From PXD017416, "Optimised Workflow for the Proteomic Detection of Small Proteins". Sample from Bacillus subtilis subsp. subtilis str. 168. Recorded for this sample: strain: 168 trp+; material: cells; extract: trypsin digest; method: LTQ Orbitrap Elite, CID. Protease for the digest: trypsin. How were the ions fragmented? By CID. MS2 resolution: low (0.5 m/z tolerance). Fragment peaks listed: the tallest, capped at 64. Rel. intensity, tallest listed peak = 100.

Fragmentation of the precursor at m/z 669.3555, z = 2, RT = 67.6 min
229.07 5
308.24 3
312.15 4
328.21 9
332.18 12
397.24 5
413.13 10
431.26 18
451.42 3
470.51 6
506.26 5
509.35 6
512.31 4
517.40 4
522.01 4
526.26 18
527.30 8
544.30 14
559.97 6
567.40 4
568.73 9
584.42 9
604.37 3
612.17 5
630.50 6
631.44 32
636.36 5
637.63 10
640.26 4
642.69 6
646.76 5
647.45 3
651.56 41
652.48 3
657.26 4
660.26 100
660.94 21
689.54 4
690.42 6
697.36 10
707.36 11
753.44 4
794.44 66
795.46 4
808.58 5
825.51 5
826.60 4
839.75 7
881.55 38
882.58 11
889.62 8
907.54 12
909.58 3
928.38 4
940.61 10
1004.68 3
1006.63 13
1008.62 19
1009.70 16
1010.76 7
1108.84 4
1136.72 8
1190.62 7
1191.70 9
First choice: [Carbamidomethyl]-GSQTLYSIVGQK (75%)
Precursor neutral mass: 1336.696 Da
Marked peaks: precursor-H2O^2 at 660.26; y7 or b7 at 794.44; y6 at 631.44; y9 at 1008.62; b5-H2O at 526.26; b4 or y4 at 431.26; b5 or y5 at 544.30; b9 at 1006.63; y8 or b8 at 907.54; y3 at 332.18; b6 at 707.36; b4-H2O at 413.13; y10^2 at 568.73; b11 at 1191.70; y10 at 1136.72; b6-NH3 at 690.42; b3-H2O at 312.15